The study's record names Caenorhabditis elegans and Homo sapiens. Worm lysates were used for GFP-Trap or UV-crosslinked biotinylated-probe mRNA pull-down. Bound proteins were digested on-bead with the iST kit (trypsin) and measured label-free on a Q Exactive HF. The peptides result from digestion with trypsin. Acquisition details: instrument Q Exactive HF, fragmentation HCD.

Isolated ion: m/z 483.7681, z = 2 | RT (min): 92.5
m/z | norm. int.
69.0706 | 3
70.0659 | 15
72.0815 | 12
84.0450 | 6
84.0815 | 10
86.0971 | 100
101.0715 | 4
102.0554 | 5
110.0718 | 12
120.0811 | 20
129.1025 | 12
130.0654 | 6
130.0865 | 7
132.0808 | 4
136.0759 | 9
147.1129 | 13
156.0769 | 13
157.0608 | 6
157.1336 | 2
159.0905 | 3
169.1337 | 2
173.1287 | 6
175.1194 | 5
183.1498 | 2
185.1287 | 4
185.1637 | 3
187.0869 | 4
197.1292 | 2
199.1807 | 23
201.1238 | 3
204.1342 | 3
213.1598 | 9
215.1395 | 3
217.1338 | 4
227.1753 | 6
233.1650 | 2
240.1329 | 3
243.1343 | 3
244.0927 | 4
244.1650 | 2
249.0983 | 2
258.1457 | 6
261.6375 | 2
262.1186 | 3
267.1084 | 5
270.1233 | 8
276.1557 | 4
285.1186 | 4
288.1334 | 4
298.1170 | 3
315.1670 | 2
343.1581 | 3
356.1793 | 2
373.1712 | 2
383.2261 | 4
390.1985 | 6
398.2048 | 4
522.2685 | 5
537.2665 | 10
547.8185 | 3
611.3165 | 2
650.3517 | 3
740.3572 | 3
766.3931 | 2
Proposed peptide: LLENVLEH (prob. 65%)
Fragment annotation: {"y1": 156.0769, "y2": 285.1186, "y3": 398.2048, "y5": 611.3165, "y6": 740.3572, "b2": 227.1753, "y2-H2O": 267.1084, "y4-H2O(2+)": 240.1329, "a2": 199.1807, "internal VL-CO": 185.1637, "internal VL": 213.1598, "internal LE-CO": 215.1395, "internal LE": 243.1343, "internal EN": 244.0927, "immonium V": 72.0815, "immonium E-H2O": 84.0450, "immonium L/I": 86.0971, "immonium E": 102.0554, "immonium H": 110.0718}